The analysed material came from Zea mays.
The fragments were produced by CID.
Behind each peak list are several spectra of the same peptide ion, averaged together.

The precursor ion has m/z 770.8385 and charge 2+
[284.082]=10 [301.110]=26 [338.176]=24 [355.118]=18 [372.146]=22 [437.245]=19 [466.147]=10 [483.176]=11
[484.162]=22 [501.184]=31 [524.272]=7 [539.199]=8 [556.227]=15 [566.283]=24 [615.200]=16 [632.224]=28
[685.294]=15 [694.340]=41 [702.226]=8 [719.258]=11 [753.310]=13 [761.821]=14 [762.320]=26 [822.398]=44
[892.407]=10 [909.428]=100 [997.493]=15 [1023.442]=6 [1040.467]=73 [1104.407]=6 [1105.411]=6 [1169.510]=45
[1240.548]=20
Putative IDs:
1) GNEAEMSQQEVYR (prob. 0.99)
Modified residues: none; Calculated mass: 1539.6624 Da; Order taken from the database: G1-N2, Y12-R13
Annotation: y2 at 338.176 | y3 at 437.245 | y4 at 566.283 | y5 at 694.340 | y6 at 822.398 | y7 at 909.428 | y8 at 1040.467 | y9 at 1169.510 | y10 at 1240.548 | y11(2+) at 685.294 | b3 at 301.110 | b4 at 372.146 | b5 at 501.184 | b6 at 632.224 | b7 at 719.258 | b10 at 1104.407 | y7-NH3 at 892.407 | y8-NH3 at 1023.442 | b3-NH3 at 284.082 | b4-NH3 at 355.118 | b5-H2O at 483.176 | b5-NH3 at 484.162 | b6-NH3 at 615.200 | b7-NH3 at 702.226 | prec-H2O(2+) at 761.821 | prec-NH3(2+) at 762.320 | b10 isotope at 1105.411